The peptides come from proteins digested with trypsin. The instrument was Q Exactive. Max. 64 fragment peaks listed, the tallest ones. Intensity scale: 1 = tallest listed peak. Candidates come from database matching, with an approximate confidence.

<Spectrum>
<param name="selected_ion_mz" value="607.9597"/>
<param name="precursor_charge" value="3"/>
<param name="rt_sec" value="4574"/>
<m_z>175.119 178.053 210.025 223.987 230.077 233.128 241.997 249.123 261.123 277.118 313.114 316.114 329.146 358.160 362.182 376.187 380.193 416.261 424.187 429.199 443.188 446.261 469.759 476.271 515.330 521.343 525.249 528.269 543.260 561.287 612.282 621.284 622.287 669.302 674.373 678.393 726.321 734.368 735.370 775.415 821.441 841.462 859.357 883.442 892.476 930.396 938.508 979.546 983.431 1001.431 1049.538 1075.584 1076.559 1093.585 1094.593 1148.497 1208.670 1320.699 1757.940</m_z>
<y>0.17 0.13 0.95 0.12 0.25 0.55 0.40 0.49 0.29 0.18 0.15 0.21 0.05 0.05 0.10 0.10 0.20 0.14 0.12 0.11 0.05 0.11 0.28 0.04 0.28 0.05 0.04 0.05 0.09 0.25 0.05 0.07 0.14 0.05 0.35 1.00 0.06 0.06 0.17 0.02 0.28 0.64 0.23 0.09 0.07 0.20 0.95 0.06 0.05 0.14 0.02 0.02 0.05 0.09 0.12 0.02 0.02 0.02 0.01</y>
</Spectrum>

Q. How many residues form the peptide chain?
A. Length: 17 residues.

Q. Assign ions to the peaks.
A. 446.26 -> y4 | 561.29 -> y5 | 674.37 -> y6 | 821.44 -> y7 | 892.48 -> y8 | 380.19 -> b3 | 543.26 -> b4 | 859.36 -> b8 | 930.40 -> b9 | 1001.43 -> b10 | 1148.50 -> b11 | 362.18 -> b3-H2O | 525.25 -> b4-H2O | 612.28 -> b5-H2O | 669.30 -> b6-H2O | 726.32 -> b7-H2O | 622.29 -> b12-H2O²⁺ | 230.08 -> internal-GGD | 316.11 -> internal-DEA | 358.16 -> internal-LDE | 376.19 -> internal-FLD | 429.20 -> internal-LDEA

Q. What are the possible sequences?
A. ELHYSGGDAAFLDEAVK (0.99)

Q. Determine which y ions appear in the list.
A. y4, y5, y6, y7 and y8.

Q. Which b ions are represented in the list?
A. b3, b4, b8, b9, b10 and b11.